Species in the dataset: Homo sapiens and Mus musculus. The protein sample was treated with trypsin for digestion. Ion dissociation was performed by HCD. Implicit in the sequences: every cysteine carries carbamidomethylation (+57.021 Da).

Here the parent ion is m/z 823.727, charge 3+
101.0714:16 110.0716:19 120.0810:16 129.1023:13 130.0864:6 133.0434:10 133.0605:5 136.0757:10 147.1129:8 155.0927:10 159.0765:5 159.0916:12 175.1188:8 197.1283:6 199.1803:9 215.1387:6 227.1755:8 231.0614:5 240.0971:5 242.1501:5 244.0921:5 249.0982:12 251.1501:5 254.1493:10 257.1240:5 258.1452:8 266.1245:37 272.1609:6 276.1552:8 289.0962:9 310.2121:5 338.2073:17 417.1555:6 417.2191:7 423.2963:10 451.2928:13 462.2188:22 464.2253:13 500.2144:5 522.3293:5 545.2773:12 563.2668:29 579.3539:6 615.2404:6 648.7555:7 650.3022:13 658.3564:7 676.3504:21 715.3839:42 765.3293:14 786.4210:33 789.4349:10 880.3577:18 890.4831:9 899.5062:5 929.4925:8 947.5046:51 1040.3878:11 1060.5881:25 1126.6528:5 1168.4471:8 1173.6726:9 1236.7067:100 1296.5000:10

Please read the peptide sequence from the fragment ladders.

The neutral mass calculated from the precursor m/z 823.727 and charge 3+ is 2468.159 Da.

y ladder (C-terminus first), start = water + proton (19.018):
y1 147.1129: +128.0951 = K
y2 276.1552: +129.0423 = E
y 462.2188: +186.0636 = a gap consistent with W, or A + D, or E + G
y 563.2668: +101.0480 = T
y 676.3504: +113.0836 = L/I
y 789.4349: +113.0845 = L/I
y 890.4831: +101.0482 = T
y 947.5046: +57.0215 = G
y 1060.5881: +113.0835 = L/I
y 1173.6726: +113.0845 = L/I
From: last y ion; to: whole peptide (MH+); difference: 1295.49 = residues not identified by this step

Starting from a proton (1.007), the b series reads from the N-terminus:
b2 266.1245: +265.1172 = a gap consistent with H + Q
b4 464.2253: +198.1008 = a gap consistent with P + T
b5 650.3022: +186.0769 = W
b6 765.3293: +115.0271 = D
b7 880.3577: +115.0284 = D
b8 1040.3878: +160.0301 = C(+57.02)
b9 1168.4471: +128.0593 = Q
b10 1296.5000: +128.0529 = Q

These steps get as far as <265.1172><198.1008>WDDCQQLLGTLLT<186.0636>EK, leaving the gaps open. Mass does not tell L from I, so L stands for either.

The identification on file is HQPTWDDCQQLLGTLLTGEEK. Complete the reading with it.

- HQ: calculated 265.117, observed 265.1172
- PT: calculated 198.100, observed 198.1008
- GE: calculated 186.064, observed 186.0636
Whole peptide: calculated 2468.164 Da, measured 2468.159.

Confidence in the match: 99%
Peak identities: y1 147.1129, y2 276.1552, y4 462.2188, y5 563.2668, y6 676.3504, y7 789.4349, y8 890.4831, y9 947.5046, y10 1060.5881, y11 1173.6726, b2 266.1245, b4 464.2253, b5 650.3022, b6 765.3293, b7 880.3577, b8 1040.3878, b9 1168.4471, b10 1296.5000, b10^2+ 648.7555, y1-H2O 129.1023, y1-NH3 130.0864, y2-H2O 258.1452, y9-H2O 929.4925, b2-NH3 249.0982, int. GT 159.0765, int. TL-H2O 197.1283, int. LL-CO 199.1803, int. TL 215.1387, int. LL 227.1755, int. DD 231.0614, int. QL 242.1501, int. LGT-H2O 254.1493, int. QQ 257.1240, int. LGT 272.1609, int. CQ 289.0962, int. CQQ 417.1555, int. PTWD 500.2144, int. PTWDD 615.2404, imm(Q) 101.0714, imm(H) 110.0716, imm(C(cam)) 133.0434, imm(W) 159.0916